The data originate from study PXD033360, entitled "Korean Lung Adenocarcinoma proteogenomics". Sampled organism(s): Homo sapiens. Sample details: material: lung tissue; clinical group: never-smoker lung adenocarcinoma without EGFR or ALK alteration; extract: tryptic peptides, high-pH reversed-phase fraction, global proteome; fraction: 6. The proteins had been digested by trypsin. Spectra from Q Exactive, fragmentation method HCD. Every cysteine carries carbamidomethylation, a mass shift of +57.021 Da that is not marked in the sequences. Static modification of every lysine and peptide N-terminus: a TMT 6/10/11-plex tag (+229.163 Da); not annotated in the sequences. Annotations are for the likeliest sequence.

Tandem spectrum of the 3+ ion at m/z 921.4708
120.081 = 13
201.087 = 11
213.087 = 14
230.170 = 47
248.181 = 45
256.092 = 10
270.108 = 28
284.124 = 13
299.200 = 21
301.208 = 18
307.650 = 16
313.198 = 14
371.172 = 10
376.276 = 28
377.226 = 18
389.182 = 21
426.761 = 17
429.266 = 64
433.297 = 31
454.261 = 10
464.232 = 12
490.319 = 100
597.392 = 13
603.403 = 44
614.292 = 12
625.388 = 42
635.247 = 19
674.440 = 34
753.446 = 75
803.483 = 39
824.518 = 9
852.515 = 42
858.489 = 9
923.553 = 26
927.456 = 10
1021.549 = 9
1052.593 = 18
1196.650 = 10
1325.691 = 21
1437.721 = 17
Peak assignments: 376.276 y1 +K | 433.297 y2 +G | 490.319 y3 +G | 603.403 y4 +L | 674.440 y5 +A | 803.483 y6 +E | 1021.549 y7 +W(diox) | 1437.721 y11 | 301.208 b1 +A | 429.266 b2 +Q | 625.388 b4 +PV | 753.446 b5 +Q | 852.515 b6 +V | 923.553 b7 +A | 1052.593 b8 +E | 1196.650 b10 +GS | 1325.691 b11 +E | 597.392 a4 | 824.518 a6 | 201.087 internal AE | 213.087 internal PD | 270.108 internal PDG | 635.247 internal PDGFW(diox) | 120.081 F immonium | 230.170 tag ion
Peptide: AQPVQVAEGSEPDGFW(diox)EALGGK (90%)
Mods: dioxidation on W16
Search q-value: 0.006
Protein: Gelsolin (GSN, P06396)
Residues: 627-648
Taxon: Homo sapiens
Residues whose order the peaks leave open: P3-V4, G9-S10, P12-F15